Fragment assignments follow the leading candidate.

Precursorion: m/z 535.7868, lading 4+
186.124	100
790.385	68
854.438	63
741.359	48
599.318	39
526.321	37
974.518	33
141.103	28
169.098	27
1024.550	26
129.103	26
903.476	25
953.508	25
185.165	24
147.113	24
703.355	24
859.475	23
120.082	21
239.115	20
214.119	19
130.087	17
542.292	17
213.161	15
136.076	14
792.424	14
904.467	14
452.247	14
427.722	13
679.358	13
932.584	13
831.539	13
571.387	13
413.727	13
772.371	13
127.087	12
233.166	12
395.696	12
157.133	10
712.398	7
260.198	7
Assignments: imm F at 120.08 | y1-H2O+ at 129.10 | y1-NH3+ at 130.09 | y1+ at 147.11 | a2+ at 186.12 | b2+ at 214.12 | y8++ at 395.70 | y4+ at 452.25 | y7+ at 703.36 | y8-H2O+ at 772.37 | y8+ at 790.39 | y9+ at 903.48 | y10+ at 974.52
Peptide call: NVGLDRPSDLVALSGGHTFGK
Chance of being right: 90%
Lower-ranked matches: none
Modified residues: none | Monoisotopic mass: 2139.1073 Da | Error: +5.1 ppm | Share of listed intensity explained: 41% | Neutral mass: 2139.118 Da

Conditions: Origin (species): Arabidopsis thaliana. Recorded for this sample: strain: Col-0; genotype: wild type; material: seedlings (cotyledons); treatment: none (no lincomycin); time: 6 days after sowing; extract: soluble protein fraction. Digestion of the proteins employed trypsin. Measurements were performed with Q Exactive as the instrument.